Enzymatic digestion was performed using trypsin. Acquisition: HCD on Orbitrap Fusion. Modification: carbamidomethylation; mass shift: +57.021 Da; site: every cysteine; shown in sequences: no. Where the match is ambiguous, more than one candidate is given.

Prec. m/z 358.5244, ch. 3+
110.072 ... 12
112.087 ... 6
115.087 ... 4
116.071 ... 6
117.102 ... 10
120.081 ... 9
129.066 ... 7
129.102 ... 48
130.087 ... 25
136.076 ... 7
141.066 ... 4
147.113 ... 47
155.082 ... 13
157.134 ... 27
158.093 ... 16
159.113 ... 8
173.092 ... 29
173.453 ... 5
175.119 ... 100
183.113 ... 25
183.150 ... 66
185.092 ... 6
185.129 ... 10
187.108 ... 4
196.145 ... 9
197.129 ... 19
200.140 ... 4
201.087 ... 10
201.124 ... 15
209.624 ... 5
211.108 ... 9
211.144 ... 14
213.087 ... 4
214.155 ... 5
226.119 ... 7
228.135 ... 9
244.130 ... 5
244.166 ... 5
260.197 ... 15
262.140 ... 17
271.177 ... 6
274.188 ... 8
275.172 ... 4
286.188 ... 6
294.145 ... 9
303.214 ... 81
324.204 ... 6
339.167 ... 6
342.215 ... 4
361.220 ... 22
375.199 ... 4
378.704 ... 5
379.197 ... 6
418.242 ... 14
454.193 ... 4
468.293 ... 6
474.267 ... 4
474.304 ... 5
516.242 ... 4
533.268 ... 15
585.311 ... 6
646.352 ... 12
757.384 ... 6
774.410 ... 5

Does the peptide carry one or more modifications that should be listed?
No, there is none to report.

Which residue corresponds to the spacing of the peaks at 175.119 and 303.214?
Peak-to-peak difference 128.095; matches lysine (K), residue mass 128.095.

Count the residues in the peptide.
Number of residues: 9.

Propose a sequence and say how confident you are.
{"AEVQIDDKR": 0.99}

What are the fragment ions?
112.087 [R-NH3 immonium], 158.093 [y1-NH3], 173.092 [a2], 175.119 [y1], 201.087 [b2], 209.624 [y3²⁺], 286.188 [y2-NH3], 303.214 [y2], 378.704 [y6-H2O²⁺], 379.197 [y6-NH3²⁺], 418.242 [y3], 516.242 [y4-NH3], 533.268 [y4], 646.352 [y5], 757.384 [y6-NH3], 774.410 [y6]

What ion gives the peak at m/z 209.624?
The m/z 209.624 peak is y3²⁺, meaning the last 3 residues (DKR), charge 2+.

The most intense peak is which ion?
m/z 175.119 is labelled y1, which refers to the last residue (R), charge 1+.